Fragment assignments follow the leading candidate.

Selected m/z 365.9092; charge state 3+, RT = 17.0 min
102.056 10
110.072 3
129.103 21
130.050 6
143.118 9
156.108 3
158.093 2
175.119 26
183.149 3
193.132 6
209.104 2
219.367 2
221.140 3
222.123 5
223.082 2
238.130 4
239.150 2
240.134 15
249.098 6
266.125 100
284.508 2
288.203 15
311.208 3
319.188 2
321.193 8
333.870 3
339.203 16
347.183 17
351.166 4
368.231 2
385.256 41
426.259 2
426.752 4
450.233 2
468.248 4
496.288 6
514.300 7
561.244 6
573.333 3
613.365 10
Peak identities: 158.093 is y1-NH3+, 175.119 is y1+, 193.132 is y3++, 288.203 is y2+, 368.231 is y3-NH3+, 385.256 is y3+
Putative IDs:
  TLRALRPLR | 90%
Modifications: none; Calculated mass: 1094.7036 Da; Explained intensity: 24%; Bond coverage: 3 of 8; Observed mass: 1094.706 Da; Order not fixed by the main ion series: T1-R6

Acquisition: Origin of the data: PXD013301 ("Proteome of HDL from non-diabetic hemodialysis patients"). Species: Homo sapiens. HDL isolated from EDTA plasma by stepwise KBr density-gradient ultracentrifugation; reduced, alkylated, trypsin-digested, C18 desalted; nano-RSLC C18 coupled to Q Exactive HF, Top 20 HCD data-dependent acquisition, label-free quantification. Sample details: material: HDL from plasma; clinical group: hemodialysis, non-diabetic. Enzymatic digestion was performed using trypsin.